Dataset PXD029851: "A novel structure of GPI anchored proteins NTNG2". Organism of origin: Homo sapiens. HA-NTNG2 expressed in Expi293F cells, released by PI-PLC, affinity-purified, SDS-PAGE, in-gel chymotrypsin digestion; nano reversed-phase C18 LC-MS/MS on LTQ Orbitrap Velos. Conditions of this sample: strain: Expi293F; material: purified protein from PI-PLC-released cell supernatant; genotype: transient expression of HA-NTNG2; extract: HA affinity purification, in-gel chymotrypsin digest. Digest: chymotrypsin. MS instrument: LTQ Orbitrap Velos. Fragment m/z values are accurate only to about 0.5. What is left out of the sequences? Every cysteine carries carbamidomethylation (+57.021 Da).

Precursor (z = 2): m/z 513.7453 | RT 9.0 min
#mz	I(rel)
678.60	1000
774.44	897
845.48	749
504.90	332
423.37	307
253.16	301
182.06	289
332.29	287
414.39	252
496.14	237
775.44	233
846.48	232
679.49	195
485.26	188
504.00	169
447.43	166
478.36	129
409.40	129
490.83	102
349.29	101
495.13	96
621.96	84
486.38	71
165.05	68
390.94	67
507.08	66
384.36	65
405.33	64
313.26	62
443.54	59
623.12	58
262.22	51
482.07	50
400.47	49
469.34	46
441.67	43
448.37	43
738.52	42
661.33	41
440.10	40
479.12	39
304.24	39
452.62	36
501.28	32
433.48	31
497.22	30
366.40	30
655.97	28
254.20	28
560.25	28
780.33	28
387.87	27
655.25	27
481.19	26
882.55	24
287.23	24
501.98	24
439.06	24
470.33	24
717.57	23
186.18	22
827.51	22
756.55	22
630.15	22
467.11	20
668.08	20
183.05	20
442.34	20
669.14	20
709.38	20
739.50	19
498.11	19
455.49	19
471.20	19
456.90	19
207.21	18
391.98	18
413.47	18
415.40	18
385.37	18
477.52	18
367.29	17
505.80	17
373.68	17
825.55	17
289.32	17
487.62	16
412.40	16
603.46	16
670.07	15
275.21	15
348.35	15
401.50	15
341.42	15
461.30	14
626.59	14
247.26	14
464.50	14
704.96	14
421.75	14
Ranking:
  SGGSDRTIAY (99%)
PTMs: none; Molecular formula: C42H67N13O17; Theoretical neutral mass: 1025.4778 Da; Bonds covered: 6 of 9; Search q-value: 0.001; Measured neutral mass: 1025.476 Da; Peptide ends: one end was not made by the enzyme; Residues whose order the peaks leave open: S1-G2, G3-S4, D5-R6
Peak labels: y1 (182.06), y2 (253.16), y3 (366.40), y6 (738.52), y8 (882.55), b6 (560.25), b7 (661.33), b8 (774.44), b9 (845.48), b9^2+ (423.37), b8-H2O (756.55), b9-H2O (827.51), precursor-H2O^2+ (504.90), y6 isotope (739.50), b8 isotope (775.44), b9 isotope (846.48)